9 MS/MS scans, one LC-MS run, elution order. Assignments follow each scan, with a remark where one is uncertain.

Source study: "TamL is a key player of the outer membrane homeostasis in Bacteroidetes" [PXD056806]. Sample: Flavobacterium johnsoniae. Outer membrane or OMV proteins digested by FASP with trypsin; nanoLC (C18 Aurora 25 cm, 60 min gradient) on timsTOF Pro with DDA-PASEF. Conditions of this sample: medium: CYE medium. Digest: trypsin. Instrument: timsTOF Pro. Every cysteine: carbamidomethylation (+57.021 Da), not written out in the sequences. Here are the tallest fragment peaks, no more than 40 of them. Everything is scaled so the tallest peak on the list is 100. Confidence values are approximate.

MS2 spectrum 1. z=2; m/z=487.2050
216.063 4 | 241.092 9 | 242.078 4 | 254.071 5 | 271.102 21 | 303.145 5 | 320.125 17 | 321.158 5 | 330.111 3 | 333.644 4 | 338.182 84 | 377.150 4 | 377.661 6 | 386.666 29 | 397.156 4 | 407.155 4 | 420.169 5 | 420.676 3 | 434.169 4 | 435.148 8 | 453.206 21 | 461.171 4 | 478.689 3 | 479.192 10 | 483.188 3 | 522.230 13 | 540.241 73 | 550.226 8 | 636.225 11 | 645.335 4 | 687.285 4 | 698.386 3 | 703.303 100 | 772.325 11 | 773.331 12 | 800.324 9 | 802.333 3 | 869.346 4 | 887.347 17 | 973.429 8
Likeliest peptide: SNS[-18.0106]YSDYR, 0.85; else another sequence or form, 0.15
Fragment annotation:
* 338.182 = y2
* 453.206 = y3
* 540.241 = y4
* 703.303 = y5
* 772.325 = y6
* 386.666 = y6²⁺
* 271.102 = b3
* 434.169 = b4
* 636.225 = b6
* 321.158 = y2-NH3
* 522.230 = y4-H2O
* 377.661 = y6-H2O²⁺
* 869.346 = y7-NH3
* 478.689 = precursor-NH3²⁺
* 320.125 = internal S[-18.0106]YS
* 435.148 = internal S[-18.0106]YSD

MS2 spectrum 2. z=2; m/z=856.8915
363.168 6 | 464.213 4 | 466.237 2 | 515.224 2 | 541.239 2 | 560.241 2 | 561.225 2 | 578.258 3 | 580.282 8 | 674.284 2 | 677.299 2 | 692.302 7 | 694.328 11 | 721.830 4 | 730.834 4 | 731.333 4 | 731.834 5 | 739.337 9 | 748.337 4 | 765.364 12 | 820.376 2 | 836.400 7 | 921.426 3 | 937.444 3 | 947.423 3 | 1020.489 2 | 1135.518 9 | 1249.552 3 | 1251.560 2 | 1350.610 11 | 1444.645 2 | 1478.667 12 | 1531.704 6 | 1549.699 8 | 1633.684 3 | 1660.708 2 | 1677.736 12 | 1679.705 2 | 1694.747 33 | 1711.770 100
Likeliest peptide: YAQTNN[-17.0265]TTAANNQYR, 0.70; else another sequence or form, 0.30
Fragment annotation:
* 466.237 = y3
* 580.282 = y4
* 694.328 = y5
* 765.364 = y6
* 836.400 = y7
* 937.444 = y8
* 1135.518 = y10
* 1249.552 = y11
* 1350.610 = y12
* 1478.667 = y13
* 1549.699 = y14
* 363.168 = b3
* 464.213 = b4
* 578.258 = b5
* 677.299 = y5-NH3
* 748.337 = y6-NH3
* 1020.489 = y9-H2O
* 730.834 = y13-H2O²⁺
* 731.333 = y13-NH3²⁺
* 1531.704 = y14-H2O
* 560.241 = b5-H2O
* 561.225 = b5-NH3
* 731.834 = y13-NH3²⁺ isotope

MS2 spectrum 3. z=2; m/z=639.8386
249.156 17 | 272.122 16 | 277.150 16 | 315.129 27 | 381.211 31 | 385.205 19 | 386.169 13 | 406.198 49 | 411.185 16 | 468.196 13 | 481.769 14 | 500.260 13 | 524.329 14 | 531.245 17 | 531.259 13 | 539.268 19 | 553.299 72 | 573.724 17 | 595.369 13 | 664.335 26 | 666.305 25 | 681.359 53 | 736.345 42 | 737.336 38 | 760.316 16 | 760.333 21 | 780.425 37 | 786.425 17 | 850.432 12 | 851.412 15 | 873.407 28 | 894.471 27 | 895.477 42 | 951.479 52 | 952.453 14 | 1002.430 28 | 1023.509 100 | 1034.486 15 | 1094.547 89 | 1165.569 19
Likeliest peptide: IAAENVQTASFK, 0.99
Fragment annotation:
* 381.211 = y3
* 553.299 = y5
* 681.359 = y6
* 780.425 = y7
* 894.471 = y8
* 1023.509 = y9
* 1094.547 = y10
* 1165.569 = y11
* 385.205 = b4
* 277.150 = y2-NH3
* 664.335 = y6-NH3
* 539.268 = y10-NH3²⁺
* 272.122 = internal AAE
* 315.129 = internal AEN
* 386.169 = internal AAEN

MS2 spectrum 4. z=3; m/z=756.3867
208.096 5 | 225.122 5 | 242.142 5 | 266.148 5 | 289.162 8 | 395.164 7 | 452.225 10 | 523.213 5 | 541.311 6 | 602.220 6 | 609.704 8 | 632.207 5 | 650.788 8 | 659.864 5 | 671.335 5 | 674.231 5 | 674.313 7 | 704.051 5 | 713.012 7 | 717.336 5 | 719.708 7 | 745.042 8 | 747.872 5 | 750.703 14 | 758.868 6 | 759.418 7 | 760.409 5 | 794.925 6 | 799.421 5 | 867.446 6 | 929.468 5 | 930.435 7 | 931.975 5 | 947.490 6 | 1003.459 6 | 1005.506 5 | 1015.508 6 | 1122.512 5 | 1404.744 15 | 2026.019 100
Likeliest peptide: LQYNSGSISSLAVN[+0.9840]QTEAQKK, 0.35; else LQYNSGSISSLAVNQTEAQ[+0.9840]KK, 0.20; else LQYNSGSISSLAVNQ[+0.9840]TEAQKK, 0.20; else another sequence or form, 0.25
These differ only in where the modification sits.
Fragment annotation (first sequence):
* 947.490 = y8
* 1404.744 = y13
* 759.418 = y14²⁺
* 931.975 = y18²⁺
* 2026.019 = y19
* 929.468 = y8-H2O
* 225.122 = b2-NH3

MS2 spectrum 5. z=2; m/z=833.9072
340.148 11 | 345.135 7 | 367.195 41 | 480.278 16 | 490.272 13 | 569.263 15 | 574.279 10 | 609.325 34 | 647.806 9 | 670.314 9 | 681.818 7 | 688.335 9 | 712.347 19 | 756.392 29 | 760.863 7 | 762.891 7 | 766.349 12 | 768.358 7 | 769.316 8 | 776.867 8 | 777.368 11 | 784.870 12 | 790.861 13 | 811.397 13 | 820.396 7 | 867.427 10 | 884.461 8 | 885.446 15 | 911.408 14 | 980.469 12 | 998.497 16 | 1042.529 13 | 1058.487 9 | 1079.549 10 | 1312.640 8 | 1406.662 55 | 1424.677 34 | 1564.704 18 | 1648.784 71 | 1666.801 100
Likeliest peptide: unidentified

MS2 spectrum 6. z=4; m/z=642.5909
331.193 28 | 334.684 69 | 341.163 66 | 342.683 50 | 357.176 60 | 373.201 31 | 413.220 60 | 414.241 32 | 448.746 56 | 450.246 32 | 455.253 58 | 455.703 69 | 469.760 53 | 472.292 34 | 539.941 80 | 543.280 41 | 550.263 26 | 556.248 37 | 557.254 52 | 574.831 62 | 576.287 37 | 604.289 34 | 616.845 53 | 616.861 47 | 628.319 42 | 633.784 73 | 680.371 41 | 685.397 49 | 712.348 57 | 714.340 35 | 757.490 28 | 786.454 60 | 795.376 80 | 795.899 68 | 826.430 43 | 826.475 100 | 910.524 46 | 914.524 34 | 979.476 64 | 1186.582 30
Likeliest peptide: RTGYPHLLPITNSDSQTGGVVPTR selected as M+1, 0.85; else another sequence or form, 0.15
Fragment annotation:
* 472.292 = y4
* 685.397 = y7
* 786.454 = y8
* 712.348 = b6
* 413.220 = b7²⁺
* 469.760 = b8²⁺
* 574.831 = b10²⁺
* 455.253 = b12³⁺
* 334.684 = y7-NH3²⁺
* 448.746 = y9-H2O²⁺
* 550.263 = y11-NH3²⁺
* 1186.582 = y12-NH3
* 616.845 = b11-NH3²⁺

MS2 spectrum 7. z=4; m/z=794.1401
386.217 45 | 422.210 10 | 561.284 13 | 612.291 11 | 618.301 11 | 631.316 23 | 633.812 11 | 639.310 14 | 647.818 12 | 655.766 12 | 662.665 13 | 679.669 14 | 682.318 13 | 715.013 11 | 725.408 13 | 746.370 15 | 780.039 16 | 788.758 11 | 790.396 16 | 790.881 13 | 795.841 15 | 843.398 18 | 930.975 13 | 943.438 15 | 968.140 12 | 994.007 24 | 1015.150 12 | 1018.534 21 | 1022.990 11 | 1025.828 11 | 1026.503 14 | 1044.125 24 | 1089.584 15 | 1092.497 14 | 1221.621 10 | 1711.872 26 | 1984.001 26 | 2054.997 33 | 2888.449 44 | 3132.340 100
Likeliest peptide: VWDANKELYASNALQTTHNLSAQGN[+0.9840]LGEK, 0.30; else another sequence or form, 0.70
Fragment annotation:
* 561.284 = y5
* 618.301 = y6
* 746.370 = y7
* 1711.872 = y16
* 1984.001 = y19
* 2054.997 = y20
* 2888.449 = y27
* 843.398 = b7
* 422.210 = b7²⁺
* 639.310 = b11²⁺
* 790.881 = y15-H2O²⁺
* 1221.621 = y23-H2O²⁺

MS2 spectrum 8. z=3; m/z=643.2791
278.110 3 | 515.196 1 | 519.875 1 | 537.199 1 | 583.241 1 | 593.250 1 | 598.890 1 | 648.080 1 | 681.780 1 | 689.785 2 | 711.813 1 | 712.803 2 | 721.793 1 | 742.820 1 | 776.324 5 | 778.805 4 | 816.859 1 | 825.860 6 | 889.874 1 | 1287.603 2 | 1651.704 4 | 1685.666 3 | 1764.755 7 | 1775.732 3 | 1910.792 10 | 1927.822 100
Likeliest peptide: YNVEFMTQIYNDQPK with a calcium ion in place of two protons (+37.947 Da); the site is not settled, 0.40; else another sequence or form, 0.60
Fragment annotation:
* 776.324 = y12²⁺
* 825.860 = y13²⁺
* 1764.755 = y14
* 278.110 = b2
* 816.859 = y13-H2O²⁺
* 1927.822 = precursor

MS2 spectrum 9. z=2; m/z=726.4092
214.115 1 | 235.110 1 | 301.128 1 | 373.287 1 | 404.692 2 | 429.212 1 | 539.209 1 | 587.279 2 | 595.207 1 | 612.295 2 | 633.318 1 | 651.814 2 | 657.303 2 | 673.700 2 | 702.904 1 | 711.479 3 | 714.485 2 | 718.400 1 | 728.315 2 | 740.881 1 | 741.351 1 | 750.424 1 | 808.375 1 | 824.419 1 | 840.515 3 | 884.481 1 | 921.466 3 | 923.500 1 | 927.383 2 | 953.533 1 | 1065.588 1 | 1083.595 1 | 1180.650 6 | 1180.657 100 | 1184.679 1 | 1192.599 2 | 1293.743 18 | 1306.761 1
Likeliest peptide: SALPGGEEPLQILK, 0.99
Fragment annotation:
* 373.287 = y3
* 711.479 = y6
* 840.515 = y7
* 1083.595 = y10
* 1180.657 = y11
* 1293.743 = y12
* 612.295 = b7
* 741.351 = b8
* 1192.599 = b12
* 1065.588 = y10-H2O